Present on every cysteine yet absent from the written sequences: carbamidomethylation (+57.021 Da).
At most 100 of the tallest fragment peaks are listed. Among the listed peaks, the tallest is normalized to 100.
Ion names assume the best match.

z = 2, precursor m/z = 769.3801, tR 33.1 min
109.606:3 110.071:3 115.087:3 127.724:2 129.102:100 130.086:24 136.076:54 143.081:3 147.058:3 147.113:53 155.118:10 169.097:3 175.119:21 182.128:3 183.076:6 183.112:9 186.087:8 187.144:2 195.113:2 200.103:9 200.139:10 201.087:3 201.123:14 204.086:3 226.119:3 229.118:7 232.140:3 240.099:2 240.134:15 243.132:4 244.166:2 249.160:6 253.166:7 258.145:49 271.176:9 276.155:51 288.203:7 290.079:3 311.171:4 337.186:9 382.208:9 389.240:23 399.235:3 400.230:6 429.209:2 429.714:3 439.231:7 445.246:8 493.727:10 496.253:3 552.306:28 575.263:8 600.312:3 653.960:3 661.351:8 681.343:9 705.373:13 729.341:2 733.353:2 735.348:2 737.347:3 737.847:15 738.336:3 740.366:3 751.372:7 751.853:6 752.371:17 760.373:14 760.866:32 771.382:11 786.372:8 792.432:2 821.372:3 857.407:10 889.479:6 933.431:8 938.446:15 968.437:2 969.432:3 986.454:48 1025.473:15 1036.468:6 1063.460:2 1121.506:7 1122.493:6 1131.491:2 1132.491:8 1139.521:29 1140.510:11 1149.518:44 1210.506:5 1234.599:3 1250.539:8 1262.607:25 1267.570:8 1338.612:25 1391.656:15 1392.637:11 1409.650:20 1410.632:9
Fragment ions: {"y1 +K": 147.113, "y2 +E": 276.155, "y3 +I": 389.240, "y4 +Y": 552.306, "y5 +E": 681.343, "y6 +A": 752.371, "y8 +GE": 938.446, "y9 +S": 1025.473, "y10 +N": 1139.521, "y11 +Q": 1267.570, "y12 +A": 1338.612, "y13 +A": 1409.650, "b2 +KA": 200.139, "b3 +A": 271.176, "b4 +Q": 399.235, "b6 +NS": 600.312, "b8 +GE": 786.372, "b9 +A": 857.407, "b9²⁺": 429.209, "b10 +E": 986.454, "b10²⁺": 493.727, "b11 +Y": 1149.518, "b11²⁺": 575.263, "b12 +I": 1262.607, "b13 +E": 1391.656, "y1-H2O": 129.102, "y1-NH3": 130.086, "y2-H2O": 258.145, "y6-NH3": 735.348, "y10-H2O": 1121.506, "y10-NH3": 1122.493, "y11-NH3": 1250.539, "y13-NH3": 1392.637, "b2-H2O": 182.128, "b2-NH3": 183.112, "b3-H2O": 253.166, "b4-NH3": 382.208, "b5-NH3": 496.253, "b10-H2O": 968.437, "b10-NH3": 969.432, "b11-H2O": 1131.491, "b11-NH3": 1132.491, "a12": 1234.599, "precursor-H2O²⁺": 760.373, "precursor-NH3²⁺": 760.866, "internal-AA-CO": 115.087, "internal-AA": 143.081, "internal-EA-H2O": 183.076, "internal-AQ": 200.103, "internal-EA": 201.087, "internal-IE": 243.132, "imm Y": 136.076}
Putative peptide: KAAQNSGEAEYIEK
Estimated probability: 0.99
Modifications: none | Calculated monoisotopic mass: 1536.7420 Da | Precursor mass error: +2.4 ppm | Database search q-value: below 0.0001 | Source protein: Laminin subunit beta-1 (LAMB1, P07942) | Location: 1661-1674 | Organism: Homo sapiens | Observed mass: 1536.746 Da

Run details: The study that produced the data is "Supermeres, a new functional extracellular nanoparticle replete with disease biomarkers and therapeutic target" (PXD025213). Species: Homo sapiens. Protease used: trypsin. These are HCD spectra acquired on Q Exactive Plus.